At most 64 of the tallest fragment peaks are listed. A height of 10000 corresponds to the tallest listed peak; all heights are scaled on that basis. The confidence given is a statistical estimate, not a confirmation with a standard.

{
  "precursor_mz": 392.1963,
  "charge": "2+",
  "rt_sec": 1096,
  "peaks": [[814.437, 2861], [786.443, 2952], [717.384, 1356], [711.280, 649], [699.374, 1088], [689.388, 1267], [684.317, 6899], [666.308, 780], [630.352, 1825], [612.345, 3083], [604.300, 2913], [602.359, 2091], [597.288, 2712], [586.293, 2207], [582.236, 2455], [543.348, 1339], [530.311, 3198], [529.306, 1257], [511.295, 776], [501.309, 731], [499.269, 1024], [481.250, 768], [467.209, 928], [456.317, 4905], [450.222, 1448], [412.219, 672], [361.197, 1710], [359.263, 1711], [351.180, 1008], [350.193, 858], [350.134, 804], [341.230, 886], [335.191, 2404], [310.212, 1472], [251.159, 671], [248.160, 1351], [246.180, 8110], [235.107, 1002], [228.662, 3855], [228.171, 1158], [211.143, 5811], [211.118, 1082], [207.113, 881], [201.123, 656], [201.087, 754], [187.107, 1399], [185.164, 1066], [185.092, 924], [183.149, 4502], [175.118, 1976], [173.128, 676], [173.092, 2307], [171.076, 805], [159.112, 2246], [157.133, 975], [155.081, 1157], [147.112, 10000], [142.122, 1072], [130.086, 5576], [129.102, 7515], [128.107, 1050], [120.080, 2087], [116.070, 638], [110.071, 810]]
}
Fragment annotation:
- imm(F), 120.080
- y1-H2O, 129.102
- y1-NH3, 130.086
- y1, 147.112
- a2, 159.112
- b2, 187.107
- y2, 248.160
- y3, 335.191
- SFD internal, 350.134
- y4, 450.222
- y5, 597.288
- y6-H2O, 666.308
- y6, 684.317
Rank 1: VSFDSTK 99%
PTMs: none; Elemental formula: C34H54N8O13; Share of listed intensity explained: 33%; Protein match: A-kinase anchor protein 17A (AKAP17A, Q02040); Position in protein: 255-261; Species: Homo sapiens; Precursor neutral mass: 782.378 Da

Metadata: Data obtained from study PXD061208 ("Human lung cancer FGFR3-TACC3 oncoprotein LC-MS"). The material is from Homo sapiens. Sample details: strain: A549; material: cell lysate immunoprecipitate; genotype: FGFR3 overexpression; extract: anti-FLAG immunoprecipitation. Peptides were produced with trypsin as the protease. Setup: Orbitrap Exploris 480, HCD.